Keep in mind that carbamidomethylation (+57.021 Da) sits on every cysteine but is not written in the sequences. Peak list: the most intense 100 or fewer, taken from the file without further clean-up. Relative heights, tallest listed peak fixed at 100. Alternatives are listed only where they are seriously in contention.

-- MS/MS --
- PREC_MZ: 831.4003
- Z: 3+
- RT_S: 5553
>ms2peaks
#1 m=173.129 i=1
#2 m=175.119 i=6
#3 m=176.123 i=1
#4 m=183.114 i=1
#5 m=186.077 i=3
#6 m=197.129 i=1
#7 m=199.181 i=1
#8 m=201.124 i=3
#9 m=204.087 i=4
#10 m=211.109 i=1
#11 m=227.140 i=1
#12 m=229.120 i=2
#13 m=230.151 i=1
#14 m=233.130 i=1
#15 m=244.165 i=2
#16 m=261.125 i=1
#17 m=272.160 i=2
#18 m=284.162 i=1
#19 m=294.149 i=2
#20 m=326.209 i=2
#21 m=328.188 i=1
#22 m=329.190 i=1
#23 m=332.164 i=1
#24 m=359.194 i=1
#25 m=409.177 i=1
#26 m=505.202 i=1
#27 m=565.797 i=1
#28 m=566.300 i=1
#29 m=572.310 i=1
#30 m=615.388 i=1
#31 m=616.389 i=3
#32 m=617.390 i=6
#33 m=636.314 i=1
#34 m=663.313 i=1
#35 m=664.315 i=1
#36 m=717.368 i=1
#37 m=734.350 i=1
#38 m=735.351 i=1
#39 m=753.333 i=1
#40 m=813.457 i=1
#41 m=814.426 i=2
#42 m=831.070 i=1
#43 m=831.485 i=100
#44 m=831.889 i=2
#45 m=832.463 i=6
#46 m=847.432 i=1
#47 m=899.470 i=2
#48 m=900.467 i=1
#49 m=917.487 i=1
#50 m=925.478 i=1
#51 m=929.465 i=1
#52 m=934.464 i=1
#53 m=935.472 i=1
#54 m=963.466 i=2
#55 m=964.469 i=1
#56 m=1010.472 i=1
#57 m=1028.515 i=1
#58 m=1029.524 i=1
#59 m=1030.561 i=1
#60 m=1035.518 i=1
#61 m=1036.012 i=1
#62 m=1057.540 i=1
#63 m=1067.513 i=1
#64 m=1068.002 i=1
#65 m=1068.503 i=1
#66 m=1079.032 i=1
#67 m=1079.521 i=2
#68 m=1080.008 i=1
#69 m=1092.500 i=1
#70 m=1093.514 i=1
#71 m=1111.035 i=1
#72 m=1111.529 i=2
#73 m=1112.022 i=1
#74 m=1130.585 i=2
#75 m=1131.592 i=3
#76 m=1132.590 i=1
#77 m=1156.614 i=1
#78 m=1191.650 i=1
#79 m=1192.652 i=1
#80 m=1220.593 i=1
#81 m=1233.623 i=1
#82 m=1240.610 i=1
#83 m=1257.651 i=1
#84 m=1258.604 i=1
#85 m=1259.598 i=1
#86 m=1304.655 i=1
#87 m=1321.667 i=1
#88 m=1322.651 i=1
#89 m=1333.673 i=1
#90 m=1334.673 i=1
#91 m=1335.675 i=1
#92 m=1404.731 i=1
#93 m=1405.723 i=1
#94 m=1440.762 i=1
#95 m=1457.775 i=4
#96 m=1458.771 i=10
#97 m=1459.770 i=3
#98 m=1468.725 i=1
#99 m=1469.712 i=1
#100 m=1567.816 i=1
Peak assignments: y(2)-64 (230.151) | a(3) (244.165) | b(3) (272.160) | y(2) (294.149) | b(4) (359.194) | y(3) (409.177) | y(5)-64 (572.310) | y(5) (636.314) | y(6)-18 (717.368) | y(8)-64 (899.470) | y(8)-64 iso1 (900.467) | y(8) (963.466) | y(8) iso1 (964.469) | y(17)^2 (1010.472) | y(9)-64 (1028.515) | y(9)-64 iso1 (1029.524) | y(19)^2 (1067.513) | y(20)-64^2 (1079.032) | y(9) (1092.500) | y(20)^2 (1111.035) | y(20)^2 iso1 (1111.529) | y(20)^2 iso2 (1112.022) | y(10)-64 (1156.614) | y(10) (1220.593) | y(11)-64 (1257.651) | y(11)-17 (1304.655) | y(11) (1321.667) | y(12)-64 (1404.731) | y(12)-64 iso1 (1405.723) | y(12) (1468.725) | y(13) (1567.816)
Best match: SAISGGYGTMVFTKEPMVNLDM[+15.9949]K
Estimated confidence: 95%
Competing matches: none
Formula: C108H174N26O35S3 | Calculated monoisotopic mass: 2491.1797 Da | Mass error: -0.3 ppm | Explained intensity: 13% | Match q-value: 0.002 | Organism: Bombyx mori | Observed mass: 2491.179 Da | Specificity: one end was not made by the enzyme | Residues the ladder does not order: S1-I3, Y7-M10, P16-V18, N19-L20, M22-K23

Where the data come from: Sample source (organism): Bombyx mori. Conditions of this sample: material: whole animal; time: pupa, day 3 post-pupation; stage: pupa. For digestion, trypsin was used. The peptide ions were fragmented by HCD; the mass spectrometer was Orbitrap Exploris 480.